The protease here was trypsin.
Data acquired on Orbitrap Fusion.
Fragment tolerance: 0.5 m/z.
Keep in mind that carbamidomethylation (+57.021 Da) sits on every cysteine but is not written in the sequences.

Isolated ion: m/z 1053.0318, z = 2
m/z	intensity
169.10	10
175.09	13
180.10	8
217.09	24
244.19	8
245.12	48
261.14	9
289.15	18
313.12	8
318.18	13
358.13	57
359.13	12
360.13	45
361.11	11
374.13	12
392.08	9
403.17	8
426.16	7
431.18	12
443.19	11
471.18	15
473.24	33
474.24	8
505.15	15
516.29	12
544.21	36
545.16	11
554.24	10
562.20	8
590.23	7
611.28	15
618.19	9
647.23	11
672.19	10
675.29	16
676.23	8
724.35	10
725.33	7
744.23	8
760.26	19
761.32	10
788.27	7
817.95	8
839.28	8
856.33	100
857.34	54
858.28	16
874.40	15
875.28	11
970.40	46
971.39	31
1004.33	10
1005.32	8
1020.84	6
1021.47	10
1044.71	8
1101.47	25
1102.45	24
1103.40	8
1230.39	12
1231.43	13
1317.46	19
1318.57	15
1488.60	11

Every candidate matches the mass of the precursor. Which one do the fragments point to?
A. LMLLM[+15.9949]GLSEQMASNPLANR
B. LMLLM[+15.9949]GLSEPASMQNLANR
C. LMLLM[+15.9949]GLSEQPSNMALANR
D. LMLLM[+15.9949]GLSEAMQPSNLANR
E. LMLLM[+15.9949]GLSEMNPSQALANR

The answer is E. b and y ions matched: 18 for A, 18 for B, 19 for C, 18 for D and 22 for E.

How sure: 0.99
Annotated peaks: y1+ at 175.09, y2+ at 289.15, y3+ at 360.13, y4+ at 473.24, y5+ at 544.21, y6+ at 672.19, y8+ at 856.33, y9+ at 970.40, y10+ at 1101.47, y11+ at 1230.39, y12+ at 1317.46, y14++ at 744.23, y15++ at 817.95, y16++ at 874.40, b2+ at 245.12, b3+ at 358.13, b4+ at 471.18, b5+ at 618.19, b6+ at 675.29, b7+ at 788.27, b9+ at 1004.33, y8-NH3+ at 839.28, b11-H2O+ at 1231.43, a2+ at 217.09, a4+ at 443.19, a5+ at 590.23, a6+ at 647.23, p-NH3++ at 1044.71, b3+ M+1 at 359.13, y3+ M+1 at 361.11, y4+ M+1 at 474.24, y5+ M+1 at 545.16, b6+ M+1 at 676.23, y8+ M+1 at 857.34, y9+ M+1 at 971.39, b9+ M+1 at 1005.32, y12+ M+1 at 1318.57